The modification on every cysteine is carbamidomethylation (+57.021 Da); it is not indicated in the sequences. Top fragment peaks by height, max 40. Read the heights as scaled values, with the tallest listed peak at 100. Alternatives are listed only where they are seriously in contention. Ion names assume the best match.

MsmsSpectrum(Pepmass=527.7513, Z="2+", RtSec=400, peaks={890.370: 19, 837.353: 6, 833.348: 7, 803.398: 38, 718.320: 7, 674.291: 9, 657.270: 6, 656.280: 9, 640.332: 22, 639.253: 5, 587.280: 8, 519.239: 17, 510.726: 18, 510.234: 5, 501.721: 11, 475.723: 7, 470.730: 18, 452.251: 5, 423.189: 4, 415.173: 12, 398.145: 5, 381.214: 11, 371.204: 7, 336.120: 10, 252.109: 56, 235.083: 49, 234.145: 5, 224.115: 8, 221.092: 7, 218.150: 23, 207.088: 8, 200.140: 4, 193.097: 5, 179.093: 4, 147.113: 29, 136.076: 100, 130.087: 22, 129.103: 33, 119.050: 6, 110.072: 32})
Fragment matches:
136.076: immonium Y
252.109: b2
235.083: b2-NH3
803.398: y7
129.103: y1-H2O
110.072: immonium H
147.113: y1
218.150: y2
130.087: y1-NH3
640.332: y6
470.730: y8 2+
519.239: precursor-NH3 2+
415.173: b3
381.214: y3
656.280: b6-H2O
674.291: b6
224.115: a2
837.353: b7
657.270: b6-NH3
398.145: b3-NH3
452.251: y4
200.140: y2-H2O
423.189: internal YSTA
Best hit: NHYSTAYAK
Reliability: 99%
PTMs: none; Formula: C47H67N13O15; Calculated mass: 1053.4880 Da; Precursor error: +0.1 ppm; Share of listed intensity explained: 79%; Backbone bonds with an ion: 7 of 8; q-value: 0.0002; Protein match: Gametocyte surface protein P230 (PFS230, P68874); Neutral mass: 1053.488 Da

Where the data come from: The sample was sourced from Plasmodium falciparum 3D7. Recorded for this sample: strain: 3D7; material: gametocytes; extract: acid-extracted histones, in-gel digest. Proteolytic enzyme: trypsin. Spectra were acquired on Q Exactive Plus.